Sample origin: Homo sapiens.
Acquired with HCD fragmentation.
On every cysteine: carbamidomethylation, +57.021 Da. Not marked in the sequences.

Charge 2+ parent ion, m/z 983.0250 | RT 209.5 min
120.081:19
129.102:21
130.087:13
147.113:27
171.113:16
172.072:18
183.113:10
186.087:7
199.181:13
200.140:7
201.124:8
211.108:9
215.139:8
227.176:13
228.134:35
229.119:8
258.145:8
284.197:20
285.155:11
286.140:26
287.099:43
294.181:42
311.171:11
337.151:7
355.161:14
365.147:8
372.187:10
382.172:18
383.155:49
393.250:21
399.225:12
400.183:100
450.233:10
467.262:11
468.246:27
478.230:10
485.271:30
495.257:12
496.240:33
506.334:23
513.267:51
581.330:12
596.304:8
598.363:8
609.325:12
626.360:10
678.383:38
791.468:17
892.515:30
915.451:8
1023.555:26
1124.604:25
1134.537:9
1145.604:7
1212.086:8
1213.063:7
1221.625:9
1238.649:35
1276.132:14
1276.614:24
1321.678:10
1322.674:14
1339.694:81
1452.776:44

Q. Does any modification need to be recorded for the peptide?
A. No modifications to list.

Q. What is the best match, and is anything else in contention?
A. LNGDIITNTMTLGDIVFK
Certainty: almost certain, 98%
Also possible: none close

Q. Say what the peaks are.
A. imm F at 120.081, y1-H2O at 129.102, y1-NH3 at 130.087, y1 at 147.113, internal LG at 171.113, internal NG at 172.072, internal II-CO at 199.181, a2 at 200.140, internal DI-CO at 201.124, b2-NH3 at 211.108, internal IT at 215.139, internal II at 227.176, b2 at 228.134, internal DI at 229.119, b3 at 285.155, internal GDI at 286.140, internal NGD at 287.099, y2 at 294.181, a4 at 372.187, b4-H2O at 382.172, b4-NH3 at 383.155, y3 at 393.250, internal GDII at 399.225, b4 at 400.183, a5 at 485.271, b5-H2O at 495.257, b5-NH3 at 496.240, y4 at 506.334, b5 at 513.267, b6-NH3 at 609.325, y6 at 678.383, y7 at 791.468, y8 at 892.515, y9 at 1023.555, y10 at 1124.604, y11-NH3 at 1221.625, y11 at 1238.649, y12-H2O at 1321.678, y12-NH3 at 1322.674, y12 at 1339.694, y13 at 1452.776

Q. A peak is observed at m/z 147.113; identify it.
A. The ion observed at m/z 147.113 is y1. It represents the last residue (K), charge 1+.

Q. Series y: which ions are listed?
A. y1, y2, y3, y4, y6, y7, y8, y9, y10, y11, y12 and y13.

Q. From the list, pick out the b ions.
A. b2, b3, b4 and b5.